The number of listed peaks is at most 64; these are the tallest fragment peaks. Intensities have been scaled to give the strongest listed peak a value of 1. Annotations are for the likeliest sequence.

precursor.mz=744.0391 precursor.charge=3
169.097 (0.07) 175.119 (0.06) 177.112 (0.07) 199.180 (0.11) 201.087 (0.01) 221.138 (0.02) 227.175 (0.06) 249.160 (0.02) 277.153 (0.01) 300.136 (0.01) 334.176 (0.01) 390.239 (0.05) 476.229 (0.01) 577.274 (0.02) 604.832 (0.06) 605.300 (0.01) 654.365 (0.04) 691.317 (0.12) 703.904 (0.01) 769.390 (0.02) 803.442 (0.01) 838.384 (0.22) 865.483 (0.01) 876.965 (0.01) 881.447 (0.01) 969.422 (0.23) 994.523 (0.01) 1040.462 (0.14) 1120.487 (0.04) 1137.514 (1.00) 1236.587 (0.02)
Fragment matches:
175.119  y1+
476.229  y3+
577.274  y4+
691.317  y5+
838.384  y6+
969.422  y7+
1040.462  y8+
1137.514  y9+
1236.587  y10+
227.175  b2+
390.239  b3+
865.483  b8+
994.523  b9+
1120.487  y9-NH3+
199.180  a2+
169.097  internal PA
201.087  internal AE
249.160  internal IY-CO
277.153  internal IY
300.136  internal PAM
334.176  internal YLG
Peptide: IIYLGSFAEVPAMFNTWDR
Estimated probability: 0.99
Calculated mass: 2229.0929 Da | Mass error: +1.2 ppm | Matched intensity: 89% | Backbone bonds with an ion: 12 of 18

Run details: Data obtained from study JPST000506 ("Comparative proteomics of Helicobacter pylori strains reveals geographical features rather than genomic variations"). Sample details: organism: Helicobacter pylori. enzyme=trypsin.